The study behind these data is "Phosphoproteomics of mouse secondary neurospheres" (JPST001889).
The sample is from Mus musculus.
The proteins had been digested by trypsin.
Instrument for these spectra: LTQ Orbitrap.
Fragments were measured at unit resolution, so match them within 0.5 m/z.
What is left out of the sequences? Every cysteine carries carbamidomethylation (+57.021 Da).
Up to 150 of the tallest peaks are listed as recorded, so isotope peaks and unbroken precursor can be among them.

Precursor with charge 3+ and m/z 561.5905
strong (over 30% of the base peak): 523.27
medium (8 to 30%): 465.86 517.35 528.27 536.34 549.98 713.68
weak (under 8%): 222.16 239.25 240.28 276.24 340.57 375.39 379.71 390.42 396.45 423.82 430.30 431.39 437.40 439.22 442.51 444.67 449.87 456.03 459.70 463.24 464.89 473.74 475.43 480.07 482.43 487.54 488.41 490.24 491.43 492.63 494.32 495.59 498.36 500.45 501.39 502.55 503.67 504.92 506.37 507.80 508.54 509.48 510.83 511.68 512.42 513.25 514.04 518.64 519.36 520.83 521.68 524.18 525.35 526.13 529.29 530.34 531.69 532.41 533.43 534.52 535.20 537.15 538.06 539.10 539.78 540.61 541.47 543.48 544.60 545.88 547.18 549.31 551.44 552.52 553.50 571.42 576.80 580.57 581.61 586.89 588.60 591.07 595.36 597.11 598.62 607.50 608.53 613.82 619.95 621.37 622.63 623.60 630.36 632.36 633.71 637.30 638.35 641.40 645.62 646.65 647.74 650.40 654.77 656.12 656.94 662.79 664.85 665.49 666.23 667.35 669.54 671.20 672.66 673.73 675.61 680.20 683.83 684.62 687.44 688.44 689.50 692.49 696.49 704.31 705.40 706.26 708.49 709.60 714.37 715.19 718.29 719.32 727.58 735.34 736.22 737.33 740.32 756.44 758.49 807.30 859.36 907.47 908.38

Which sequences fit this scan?
* QKS(+79.97)SLEATHDMVTR - very likely, 85%
* QKSS(+79.97)LEATHDMVTR - long shot, 10%
The doubt is over which residue is modified.

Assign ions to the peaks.
465.86 = y8++, 713.68 = y12++, 664.85 = y12-H3PO4++, 621.37 = y5+, 630.36 = y11++, 586.89 = y10++, 506.37 = y4+, 735.34 = b6-H2O+, 430.30 = y7++

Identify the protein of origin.
Microtubule-actin cross-linking factor 1, isoforms 1/2/3/4 (Macf1, Q9QXZ0), residues 4127 to 4140.

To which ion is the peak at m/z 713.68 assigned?
It is y12++ at m/z 713.68: the last 12 residues (SSLEATHDMVTR), charge 2+.